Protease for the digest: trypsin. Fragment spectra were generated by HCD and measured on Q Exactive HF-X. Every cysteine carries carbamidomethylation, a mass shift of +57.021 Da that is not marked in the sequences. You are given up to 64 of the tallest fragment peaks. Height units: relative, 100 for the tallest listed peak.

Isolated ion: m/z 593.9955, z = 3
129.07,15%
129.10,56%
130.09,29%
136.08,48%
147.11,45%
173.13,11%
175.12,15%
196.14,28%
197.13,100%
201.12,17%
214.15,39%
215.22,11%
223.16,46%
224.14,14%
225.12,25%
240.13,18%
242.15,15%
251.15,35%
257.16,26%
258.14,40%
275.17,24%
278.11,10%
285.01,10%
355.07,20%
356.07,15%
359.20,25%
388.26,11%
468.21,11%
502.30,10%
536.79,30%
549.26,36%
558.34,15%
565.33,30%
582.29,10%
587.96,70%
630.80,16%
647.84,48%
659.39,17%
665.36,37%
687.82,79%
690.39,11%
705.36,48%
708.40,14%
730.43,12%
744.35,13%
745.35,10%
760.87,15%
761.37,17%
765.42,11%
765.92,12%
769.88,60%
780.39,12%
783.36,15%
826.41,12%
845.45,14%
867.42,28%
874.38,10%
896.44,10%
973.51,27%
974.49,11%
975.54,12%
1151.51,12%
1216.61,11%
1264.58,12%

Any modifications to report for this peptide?
No reportable modification.

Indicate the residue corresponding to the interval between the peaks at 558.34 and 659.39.
The match is threonine (T): gap 101.05, residue mass 101.05.

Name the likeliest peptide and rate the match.
HISLLGSVGADATAKPSR
Match confidence: high
Also possible: none found

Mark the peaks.
ion	m/z
y1	175.12
a2	223.16
LGS-H2O internal	240.13
b2	251.15
LGS internal	258.14
y3	359.20
y11 2+	536.79
y5	558.34
y6	659.39
y14 2+	665.36
b7-H2O	690.39
b7	708.40
y7	730.43
y16 2+	765.42
y16 2+ M+1	765.92
y8	845.45
y10	973.51
y13	1216.61
Another precursor seems to contribute: QLEDGRTLSDYNIQK/3 at m/z 593.97, with y1 147.11, b2 242.15, y2 275.17, y3 388.26, y4 502.30, y6 780.39, y7 867.42